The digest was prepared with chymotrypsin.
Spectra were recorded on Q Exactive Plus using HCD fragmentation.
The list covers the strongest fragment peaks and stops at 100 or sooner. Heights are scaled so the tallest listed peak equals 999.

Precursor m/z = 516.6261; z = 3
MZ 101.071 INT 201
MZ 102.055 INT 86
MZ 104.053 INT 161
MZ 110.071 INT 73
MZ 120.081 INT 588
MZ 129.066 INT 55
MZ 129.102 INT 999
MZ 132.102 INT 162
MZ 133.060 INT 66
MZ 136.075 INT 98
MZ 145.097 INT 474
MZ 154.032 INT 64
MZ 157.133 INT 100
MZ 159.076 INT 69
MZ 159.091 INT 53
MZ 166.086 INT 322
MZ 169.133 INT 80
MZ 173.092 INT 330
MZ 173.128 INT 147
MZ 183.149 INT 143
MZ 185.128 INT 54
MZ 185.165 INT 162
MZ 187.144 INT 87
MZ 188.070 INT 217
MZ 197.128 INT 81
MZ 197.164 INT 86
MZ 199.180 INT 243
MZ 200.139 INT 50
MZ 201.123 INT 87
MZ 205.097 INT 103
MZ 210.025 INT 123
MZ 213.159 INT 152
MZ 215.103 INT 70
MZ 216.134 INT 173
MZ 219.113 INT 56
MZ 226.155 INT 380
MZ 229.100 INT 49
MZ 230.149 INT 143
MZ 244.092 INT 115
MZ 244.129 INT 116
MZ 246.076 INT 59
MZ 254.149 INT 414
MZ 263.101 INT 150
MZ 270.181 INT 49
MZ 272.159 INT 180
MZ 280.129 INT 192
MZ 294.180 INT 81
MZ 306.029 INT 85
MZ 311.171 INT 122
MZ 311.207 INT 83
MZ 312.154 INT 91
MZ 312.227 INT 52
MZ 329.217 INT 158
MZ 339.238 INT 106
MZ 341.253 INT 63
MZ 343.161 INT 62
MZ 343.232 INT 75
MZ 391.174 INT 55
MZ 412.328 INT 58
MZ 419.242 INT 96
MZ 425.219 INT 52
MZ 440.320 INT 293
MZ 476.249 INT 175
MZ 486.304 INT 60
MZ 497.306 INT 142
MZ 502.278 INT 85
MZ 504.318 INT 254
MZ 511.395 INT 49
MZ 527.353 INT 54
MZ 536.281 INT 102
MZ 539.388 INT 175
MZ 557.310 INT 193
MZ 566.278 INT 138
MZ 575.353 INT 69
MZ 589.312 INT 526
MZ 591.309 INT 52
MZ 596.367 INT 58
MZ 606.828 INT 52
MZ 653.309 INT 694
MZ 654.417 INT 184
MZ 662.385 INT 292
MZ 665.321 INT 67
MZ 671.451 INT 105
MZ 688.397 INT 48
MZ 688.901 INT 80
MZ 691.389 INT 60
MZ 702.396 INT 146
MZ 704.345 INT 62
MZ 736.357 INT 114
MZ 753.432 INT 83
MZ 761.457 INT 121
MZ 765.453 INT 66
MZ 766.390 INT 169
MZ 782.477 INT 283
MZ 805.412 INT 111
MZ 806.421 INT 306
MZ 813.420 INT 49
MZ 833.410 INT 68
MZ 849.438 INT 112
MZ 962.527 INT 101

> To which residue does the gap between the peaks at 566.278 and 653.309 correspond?
The separation is 87.031, consistent with serine (S) at residue mass 87.032.

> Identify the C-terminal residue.
Leucine or isoleucine, L/I.

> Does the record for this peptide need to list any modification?
Yes, the peptide is modified: oxidation on M10.

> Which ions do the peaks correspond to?
- Imm-Q, 101.07
- Imm-M, 104.05
- y1, 132.10
- b3, 341.25
- a4, 412.33
- y3, 419.24
- b4, 440.32
- y4-CH4SO, 502.28
- a5, 511.40
- b5, 539.39
- y4, 566.28
- y5-CH4SO, 589.31
- y5, 653.31
- b6, 654.42
- y6-CH4SO, 702.40
- b7-NH3, 765.45
- y6, 766.39
- b7, 782.48

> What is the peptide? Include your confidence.
KVLVVDQLSM[Oxidation]RML (85%); alternatively KVLVVDQLSMRM[Oxidation]L (10%)
Likely co-fragmented peptide: TAAITKILAEGGGAKF, charge 3, m/z 516.63; its peaks: y1 166.09, b2 173.09, b3 244.13, y2 294.18, y6 536.28, y7 665.32, y8 736.36, y9 849.44, y10 962.53